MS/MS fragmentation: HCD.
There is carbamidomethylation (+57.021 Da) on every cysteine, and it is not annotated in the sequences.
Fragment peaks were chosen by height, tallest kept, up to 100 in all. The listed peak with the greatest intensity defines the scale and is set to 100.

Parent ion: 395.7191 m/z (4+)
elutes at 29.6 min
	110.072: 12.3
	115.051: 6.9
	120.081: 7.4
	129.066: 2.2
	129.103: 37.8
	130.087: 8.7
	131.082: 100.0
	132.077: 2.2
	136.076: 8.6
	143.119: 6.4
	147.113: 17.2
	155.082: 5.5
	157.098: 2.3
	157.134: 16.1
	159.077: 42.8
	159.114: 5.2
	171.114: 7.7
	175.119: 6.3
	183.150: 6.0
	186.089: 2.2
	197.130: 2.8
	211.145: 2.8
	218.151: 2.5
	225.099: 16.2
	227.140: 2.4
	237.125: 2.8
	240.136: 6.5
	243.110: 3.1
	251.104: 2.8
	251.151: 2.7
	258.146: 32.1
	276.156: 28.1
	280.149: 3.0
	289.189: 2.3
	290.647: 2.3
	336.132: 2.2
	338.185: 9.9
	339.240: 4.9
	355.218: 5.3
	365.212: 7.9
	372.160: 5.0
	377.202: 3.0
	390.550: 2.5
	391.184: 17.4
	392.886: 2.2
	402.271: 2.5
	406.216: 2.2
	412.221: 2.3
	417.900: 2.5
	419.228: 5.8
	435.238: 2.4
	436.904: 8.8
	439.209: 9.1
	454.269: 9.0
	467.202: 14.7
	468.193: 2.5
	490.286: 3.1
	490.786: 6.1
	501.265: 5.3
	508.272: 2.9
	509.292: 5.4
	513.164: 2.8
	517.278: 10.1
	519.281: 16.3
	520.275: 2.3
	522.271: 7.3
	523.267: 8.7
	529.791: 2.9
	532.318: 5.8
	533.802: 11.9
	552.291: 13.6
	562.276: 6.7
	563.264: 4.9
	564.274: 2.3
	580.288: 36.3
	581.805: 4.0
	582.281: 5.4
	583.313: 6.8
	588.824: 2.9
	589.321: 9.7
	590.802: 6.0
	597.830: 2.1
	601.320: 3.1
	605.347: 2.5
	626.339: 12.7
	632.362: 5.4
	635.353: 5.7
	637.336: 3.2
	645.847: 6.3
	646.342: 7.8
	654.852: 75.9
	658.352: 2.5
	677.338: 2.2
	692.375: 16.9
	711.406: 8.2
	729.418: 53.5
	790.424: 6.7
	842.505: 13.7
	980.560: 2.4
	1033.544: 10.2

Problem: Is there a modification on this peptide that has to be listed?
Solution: None.

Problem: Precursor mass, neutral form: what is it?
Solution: It is 1578.847 Da, since (m/z − 1.00728) × 4 gives that value.

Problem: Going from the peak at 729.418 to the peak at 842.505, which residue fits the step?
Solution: The gap comes to 113.087. The residue that fits is leucine or isoleucine (L/I), residue mass 113.084.

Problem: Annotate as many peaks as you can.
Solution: a2 at 131.082 | y12++ at 654.852 | y6 at 729.418 | b2 at 159.077 | y1-H2O at 129.103 | y2-H2O at 258.146 | y2 at 276.156 | y3 at 391.184 | y1 at 147.113 | y4 at 519.281 | internal SH at 225.099 | y7 at 842.505 | y11++ at 626.339 | immonium H at 110.072 | y9++ at 533.802 | internal SHL at 338.185 | y10-NH3++ at 589.321 | internal PIKD at 454.269 | y12+++ at 436.904 | y1-NH3 at 130.087 | y6-H2O at 711.406 | y6++ at 365.212 | y12-NH3++ at 646.342 | internal LG at 171.114 | internal GG at 115.051 | internal PIKDE at 583.313 | parent++ at 790.424 | internal LG-CO at 143.119 | y12-H2O++ at 645.847 | internal LP-CO at 183.150 | y5 at 632.362 | y4-H2O at 501.265 | internal PIK at 339.240 | internal GGQ at 243.110 | y8++ at 490.286 | y10-H2O++ at 588.824 | internal LP at 211.145 | internal HL at 251.151 | y11+++ at 417.900 | internal SHLP at 435.238 | internal GQ at 186.089 | y10++ at 597.830

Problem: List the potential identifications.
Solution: {"SALGGQSHLPIKDEK": "99%"}

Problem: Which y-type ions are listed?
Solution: y1, y2, y3, y4, y5, y6, y7, y8, y9, y10, y11 and y12.

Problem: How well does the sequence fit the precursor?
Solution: Against the calculated m/z of 395.7164, the error is +6.8 ppm.

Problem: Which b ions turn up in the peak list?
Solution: b2.